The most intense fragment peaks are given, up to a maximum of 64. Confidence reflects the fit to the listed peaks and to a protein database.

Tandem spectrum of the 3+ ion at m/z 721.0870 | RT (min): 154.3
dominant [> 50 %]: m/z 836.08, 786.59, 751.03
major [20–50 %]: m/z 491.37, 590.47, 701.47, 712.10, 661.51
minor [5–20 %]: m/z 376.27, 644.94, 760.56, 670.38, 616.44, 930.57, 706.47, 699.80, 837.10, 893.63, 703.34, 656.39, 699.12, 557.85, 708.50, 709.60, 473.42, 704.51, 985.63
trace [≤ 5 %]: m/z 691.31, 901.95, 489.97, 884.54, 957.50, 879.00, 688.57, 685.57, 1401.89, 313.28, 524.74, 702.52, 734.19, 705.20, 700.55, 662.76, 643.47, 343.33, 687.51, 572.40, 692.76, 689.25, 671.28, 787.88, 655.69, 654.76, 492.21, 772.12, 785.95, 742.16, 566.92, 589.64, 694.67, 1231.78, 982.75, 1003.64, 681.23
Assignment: (tmt)-ISATQSDSLVGIVAVDK(tmt)
Probability: 0.90
Modified residues: a TMT 6/10/11-plex tag on the N-terminus and a TMT 6/10/11-plex tag on K17 | Calculated monoisotopic mass: 2160.2407 Da | Matched intensity: 69% | Bonds covered: 9 of 16 | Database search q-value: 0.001 | Taxon: Mus musculus | Precursor neutral mass: 2160.239 Da
Annotated peaks: b1 = 343.33, y1 = 376.27, y2 = 491.37, y2 13C = 492.21, b9^2 = 566.92, y3 = 590.47, b10^2 = 616.44, y4-H2O = 643.47, b11^2 = 644.94, y4 = 661.51, b12^2 = 701.47, b13^2 = 751.03, y5 = 760.56, b14^2 = 786.59, b15^2 = 836.08, b16-H2O^2 = 884.54, b16^2 = 893.63, y7 = 930.57, b10 = 1231.78, b12 = 1401.89

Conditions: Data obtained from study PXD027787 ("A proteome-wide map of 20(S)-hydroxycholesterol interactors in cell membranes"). The sample under study is from Mus musculus. The sample was digested using trypsin. For these spectra the fragmentation method was CID. Fragments were measured at unit resolution, so match them within 0.5 m/z.